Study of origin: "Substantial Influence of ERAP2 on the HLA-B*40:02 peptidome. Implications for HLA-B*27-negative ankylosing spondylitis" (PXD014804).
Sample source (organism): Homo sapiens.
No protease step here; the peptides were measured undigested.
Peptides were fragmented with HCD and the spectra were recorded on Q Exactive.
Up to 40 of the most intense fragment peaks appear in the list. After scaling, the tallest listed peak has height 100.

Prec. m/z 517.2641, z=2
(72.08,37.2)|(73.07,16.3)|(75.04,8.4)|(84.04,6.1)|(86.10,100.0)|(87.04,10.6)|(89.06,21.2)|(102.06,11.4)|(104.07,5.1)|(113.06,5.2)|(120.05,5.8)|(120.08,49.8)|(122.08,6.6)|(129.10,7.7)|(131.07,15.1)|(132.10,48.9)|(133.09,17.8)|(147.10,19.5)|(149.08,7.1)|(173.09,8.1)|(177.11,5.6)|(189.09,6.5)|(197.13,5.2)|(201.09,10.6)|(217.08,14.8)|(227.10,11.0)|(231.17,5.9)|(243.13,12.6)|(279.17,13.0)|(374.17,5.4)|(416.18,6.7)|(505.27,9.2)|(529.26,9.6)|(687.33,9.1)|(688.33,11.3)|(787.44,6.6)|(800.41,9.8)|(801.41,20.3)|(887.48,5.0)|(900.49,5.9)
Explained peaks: 84.04 is imm. E-18 | 86.10 is imm. L/I | 102.06 is imm. E | 120.08 is imm. F | 132.10 is y1 | 173.09 is internal-EA-28 | 189.09 is a2 | 201.09 is internal-EA | 217.08 is b2 | 227.10 is internal-PE | 279.17 is y2 | 374.17 is internal-PEF | 416.18 is b4 | 505.27 is y4 | 529.26 is b5 | 800.41 is y7-17
Call: SEAQLPEFL
Probability: 0.99
Also possible: -
Modified residues: none | Calculated mass: 1032.5128 Da | Precursor error: +0.8 ppm | Bond coverage: 5 of 8 | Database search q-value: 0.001 | Source protein: Sacsin (SACS, Q9NZJ4) | Protein positions: 832-840 | Measured neutral mass: 1032.514 Da | Residues whose order the peaks leave open: S1-E2, A3-Q4, P6-E7